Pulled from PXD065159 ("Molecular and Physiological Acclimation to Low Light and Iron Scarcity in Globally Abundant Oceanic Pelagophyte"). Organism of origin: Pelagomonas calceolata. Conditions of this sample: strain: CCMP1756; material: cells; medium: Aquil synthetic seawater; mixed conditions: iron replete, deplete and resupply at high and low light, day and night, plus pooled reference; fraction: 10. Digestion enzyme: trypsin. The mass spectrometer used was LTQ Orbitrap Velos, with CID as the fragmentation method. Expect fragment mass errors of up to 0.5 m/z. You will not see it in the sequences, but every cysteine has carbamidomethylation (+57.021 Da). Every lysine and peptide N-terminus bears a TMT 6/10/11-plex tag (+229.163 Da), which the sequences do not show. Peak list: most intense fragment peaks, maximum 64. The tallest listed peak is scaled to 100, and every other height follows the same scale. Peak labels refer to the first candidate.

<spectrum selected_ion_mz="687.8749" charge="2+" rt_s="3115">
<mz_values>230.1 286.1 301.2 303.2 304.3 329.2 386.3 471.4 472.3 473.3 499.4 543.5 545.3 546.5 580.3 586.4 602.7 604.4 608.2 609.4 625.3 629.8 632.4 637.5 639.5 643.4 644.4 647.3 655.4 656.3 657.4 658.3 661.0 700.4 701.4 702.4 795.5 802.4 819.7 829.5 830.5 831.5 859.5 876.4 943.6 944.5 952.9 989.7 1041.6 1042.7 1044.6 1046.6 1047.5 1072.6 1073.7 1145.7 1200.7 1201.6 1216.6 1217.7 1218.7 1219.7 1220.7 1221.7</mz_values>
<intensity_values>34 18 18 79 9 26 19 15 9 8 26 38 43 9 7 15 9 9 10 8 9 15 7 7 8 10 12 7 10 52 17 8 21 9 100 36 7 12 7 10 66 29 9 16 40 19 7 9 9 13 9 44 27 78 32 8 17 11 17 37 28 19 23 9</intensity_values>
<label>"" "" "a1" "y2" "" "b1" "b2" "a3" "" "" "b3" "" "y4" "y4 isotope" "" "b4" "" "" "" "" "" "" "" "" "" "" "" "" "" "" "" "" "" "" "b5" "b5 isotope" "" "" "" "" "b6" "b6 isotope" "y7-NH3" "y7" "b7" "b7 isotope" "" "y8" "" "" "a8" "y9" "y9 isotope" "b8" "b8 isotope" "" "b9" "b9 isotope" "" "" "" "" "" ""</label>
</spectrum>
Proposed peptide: VGLSDELEQR
ID confidence: high
Runners-up: none close
PTMs: only the fixed ones; Chemical formula: C55[13C]4H100N15[15N]O21; Error: -0.1 ppm; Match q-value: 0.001; Precursor neutral mass: 1373.735 Da; Order not shown by the fragments: none